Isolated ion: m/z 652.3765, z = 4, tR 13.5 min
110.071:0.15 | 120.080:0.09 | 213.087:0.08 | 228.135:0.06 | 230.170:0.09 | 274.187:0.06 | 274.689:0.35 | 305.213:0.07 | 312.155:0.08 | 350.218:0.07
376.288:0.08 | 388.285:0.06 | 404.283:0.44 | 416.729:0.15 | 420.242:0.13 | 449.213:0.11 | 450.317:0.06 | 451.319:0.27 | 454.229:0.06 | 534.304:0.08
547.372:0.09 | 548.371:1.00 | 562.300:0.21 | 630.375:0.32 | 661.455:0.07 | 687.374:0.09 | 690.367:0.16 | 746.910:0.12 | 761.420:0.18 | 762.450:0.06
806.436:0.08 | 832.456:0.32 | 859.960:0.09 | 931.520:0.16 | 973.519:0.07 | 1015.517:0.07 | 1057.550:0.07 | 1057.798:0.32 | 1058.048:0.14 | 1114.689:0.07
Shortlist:
1. [TMTpro]-VPEMAVPDVHLPEVQLPK[TMTpro], probability 99%
Modified residues: a TMTpro tag on the N-terminus and a TMTpro tag on K18
Intensity explained: 72%
Organism: Homo sapiens
Observed mass: 2605.477 Da
Fragment ions:
110.071:0.15 (immonium H) | 120.080:0.09 (none) | 213.087:0.08 (int. PD) | 228.135:0.06 (int. VQ) | 230.170:0.09 (none) | 274.187:0.06 (none) | 274.689:0.35 (y2^2) | 305.213:0.07 (whole tag) | 312.155:0.08 (int. VPD) | 350.218:0.07 (int. VHL)
376.288:0.08 (a1) | 388.285:0.06 (none) | 404.283:0.44 (b1) | 416.729:0.15 (none) | 420.242:0.13 (none) | 449.213:0.11 (int. PDVH) | 450.317:0.06 (none) | 451.319:0.27 (y1) | 454.229:0.06 (int. PEVQ) | 534.304:0.08 (none)
547.372:0.09 (none) | 548.371:1.00 (y2) | 562.300:0.21 (int. PDVHL) | 630.375:0.32 (b3) | 661.455:0.07 (y3) | 687.374:0.09 (none) | 690.367:0.16 (b10^2) | 746.910:0.12 (b11^2) | 761.420:0.18 (b4) | 762.450:0.06 (none)
806.436:0.08 (none) | 832.456:0.32 (b5) | 859.960:0.09 (b13^2) | 931.520:0.16 (b6) | 973.519:0.07 (b15^2) | 1015.517:0.07 (none) | 1057.550:0.07 (none) | 1057.798:0.32 (none) | 1058.048:0.14 (none) | 1114.689:0.07 (none)

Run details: Sample origin: Homo sapiens. Recorded for this sample: run type: fraction series; material: spinal cord tissue; extract: high-pH reversed-phase peptide fraction; fraction: 06. Digested with trypsin. Tandem mass spectra were obtained on Orbitrap Astral by means of HCD fragmentation.